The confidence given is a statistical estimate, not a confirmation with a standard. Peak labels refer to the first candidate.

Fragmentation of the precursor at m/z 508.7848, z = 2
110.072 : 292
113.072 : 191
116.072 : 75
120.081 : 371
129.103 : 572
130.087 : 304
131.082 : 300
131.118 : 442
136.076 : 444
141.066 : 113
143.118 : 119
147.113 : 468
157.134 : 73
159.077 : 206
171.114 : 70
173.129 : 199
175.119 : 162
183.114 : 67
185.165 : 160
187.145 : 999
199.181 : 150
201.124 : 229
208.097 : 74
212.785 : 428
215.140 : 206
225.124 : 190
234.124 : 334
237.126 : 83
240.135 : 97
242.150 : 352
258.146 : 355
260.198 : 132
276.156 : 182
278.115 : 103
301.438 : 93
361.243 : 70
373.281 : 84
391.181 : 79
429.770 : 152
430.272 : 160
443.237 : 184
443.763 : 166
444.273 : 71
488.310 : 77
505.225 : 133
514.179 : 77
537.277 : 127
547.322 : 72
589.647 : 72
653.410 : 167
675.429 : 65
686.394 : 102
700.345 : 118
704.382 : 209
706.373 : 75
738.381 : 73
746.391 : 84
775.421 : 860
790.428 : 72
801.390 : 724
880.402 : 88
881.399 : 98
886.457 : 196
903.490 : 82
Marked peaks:
* 147.11 = y1 +K
* 260.20 = y2 +L
* 373.28 = y3 +L
* 488.31 = y4 +D
* 704.38 = y6 +SE
* 775.42 = y7 +A
* 903.49 = y8 +Q
* 242.15 = b2 +LQ
* 129.10 = y1-18
* 130.09 = y1-17
* 886.46 = y8-17
* 443.24 = y8-18^2+
* 225.12 = b2-17
Proposed peptides:
* LQASEDLLK (0.99)
Mods: none; Intensity explained: 28%; Bonds covered: 7 of 8; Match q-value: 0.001; Organism: Danio rerio; Precursor neutral mass: 1015.555 Da

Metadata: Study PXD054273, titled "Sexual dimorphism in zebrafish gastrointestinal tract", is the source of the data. The analysed material came from Danio rerio. Sample details: material: gastrointestinal tract. Cleavage enzyme: trypsin. MS instrument: Q Exactive HF | fragmentation: HCD.